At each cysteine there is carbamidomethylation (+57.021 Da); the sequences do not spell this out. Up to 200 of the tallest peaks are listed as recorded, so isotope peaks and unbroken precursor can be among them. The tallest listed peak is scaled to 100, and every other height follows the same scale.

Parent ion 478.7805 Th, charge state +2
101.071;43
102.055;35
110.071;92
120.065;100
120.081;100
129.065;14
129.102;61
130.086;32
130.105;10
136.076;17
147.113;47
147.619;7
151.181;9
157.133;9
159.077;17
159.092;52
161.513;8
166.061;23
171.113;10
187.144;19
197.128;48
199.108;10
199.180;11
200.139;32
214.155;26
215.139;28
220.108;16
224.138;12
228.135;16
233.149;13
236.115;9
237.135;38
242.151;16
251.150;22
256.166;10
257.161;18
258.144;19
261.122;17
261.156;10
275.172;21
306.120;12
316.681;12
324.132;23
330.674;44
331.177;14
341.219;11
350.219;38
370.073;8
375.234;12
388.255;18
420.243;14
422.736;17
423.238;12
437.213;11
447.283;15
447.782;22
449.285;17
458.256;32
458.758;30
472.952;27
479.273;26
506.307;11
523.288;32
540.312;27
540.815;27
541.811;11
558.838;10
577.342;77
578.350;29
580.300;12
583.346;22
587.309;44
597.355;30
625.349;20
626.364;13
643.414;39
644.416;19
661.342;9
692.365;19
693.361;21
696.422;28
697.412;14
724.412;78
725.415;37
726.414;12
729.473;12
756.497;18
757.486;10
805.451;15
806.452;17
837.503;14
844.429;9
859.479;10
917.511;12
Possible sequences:
* VHIVGAFLT [very high, 99%]
Molecular formula: C46H73N11O11
Calculated mass: 955.5491 Da
Error: -2.8 ppm
Explained intensity: 35%
Cleavages seen: 7 of 8
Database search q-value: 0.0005
Protein: Cytochrome c oxidase subunit 6C (LOC103161269, A0A8C2LBE9)
Position in protein: 21-29
Measured neutral mass: 955.546 Da
Peptide ends: one end was not made by the enzyme
Residues the ladder does not order: V1-H2
Peak labels:
mz,ion
120.065,y1 +T
233.149,y2 +L
237.135,b2 +VH
350.219,b3 +I
449.285,b4 +V
506.307,b5 +G
577.342,b6 +A
724.412,b7 +F
837.503,b8 +L
102.055,y1-H2O
215.139,y2-H2O
420.243,y8-H2O²⁺
696.422,a7
228.135,int(VGA)
341.219,int(IVGA)
110.071,imm H
120.081,imm F
578.350,b6 M+1
725.415,b7 M+1
726.414,b7 M+2

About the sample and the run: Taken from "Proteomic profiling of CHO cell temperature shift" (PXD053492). Sample species: Cricetulus griseus. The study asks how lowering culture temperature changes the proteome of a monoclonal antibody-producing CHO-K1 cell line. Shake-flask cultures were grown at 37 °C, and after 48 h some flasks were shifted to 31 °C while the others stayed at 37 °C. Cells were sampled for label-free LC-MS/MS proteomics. The sample: strain: CHO-K1 (monoclonal antibody producing); material: cells; medium: SFM-II; treatment: 37 °C (no shift). Cleaved with trypsin. Fragmentation was carried out by HCD, with Orbitrap Eclipse as the instrument.